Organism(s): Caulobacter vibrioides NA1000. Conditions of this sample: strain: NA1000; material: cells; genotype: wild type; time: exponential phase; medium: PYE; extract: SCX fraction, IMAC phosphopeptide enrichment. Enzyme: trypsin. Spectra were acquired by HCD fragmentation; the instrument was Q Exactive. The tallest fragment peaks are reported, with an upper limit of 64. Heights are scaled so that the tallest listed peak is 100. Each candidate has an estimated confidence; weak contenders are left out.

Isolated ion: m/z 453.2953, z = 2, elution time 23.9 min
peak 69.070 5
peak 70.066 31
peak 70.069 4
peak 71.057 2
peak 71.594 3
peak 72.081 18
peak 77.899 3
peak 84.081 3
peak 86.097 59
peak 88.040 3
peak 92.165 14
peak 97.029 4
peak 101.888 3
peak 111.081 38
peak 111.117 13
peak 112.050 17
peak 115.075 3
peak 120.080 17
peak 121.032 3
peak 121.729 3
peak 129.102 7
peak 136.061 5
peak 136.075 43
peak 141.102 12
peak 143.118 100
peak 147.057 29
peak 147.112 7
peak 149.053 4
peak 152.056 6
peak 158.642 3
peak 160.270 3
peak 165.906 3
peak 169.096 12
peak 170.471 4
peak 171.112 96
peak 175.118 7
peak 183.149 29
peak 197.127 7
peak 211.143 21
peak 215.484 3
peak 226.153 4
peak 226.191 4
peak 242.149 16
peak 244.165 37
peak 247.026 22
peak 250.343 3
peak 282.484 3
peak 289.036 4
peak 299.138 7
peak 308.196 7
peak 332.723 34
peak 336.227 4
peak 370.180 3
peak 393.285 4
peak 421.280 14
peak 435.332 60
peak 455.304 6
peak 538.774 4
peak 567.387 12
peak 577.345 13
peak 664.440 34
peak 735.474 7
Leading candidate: GLAPLPLPK
Certainty: 98%
Mods: none; Theoretical neutral mass: 904.5746 Da; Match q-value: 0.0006; From protein: Prolyl endopeptidase family (CCNA_03801, A0A0H3CCK4); Protein positions: 322-330; Precursor neutral mass: 904.576 Da
Identified fragments: 70.066 is Imm-P; 84.081 is Imm-K-NH3; 86.097 is Imm-L/I; 129.102 is y1-H2O; 141.102 is internal AP-CO; 143.118 is a2; 147.112 is y1; 169.096 is internal AP; 171.112 is b2; 183.149 is internal PL-CO; 211.143 is internal PL; 226.153 is y2-H2O; 242.149 is b3; 244.165 is y2; 308.196 is internal PLP; 332.723 is y6++; 421.280 is internal PLPL; 567.387 is y5; 664.440 is y6; 735.474 is y7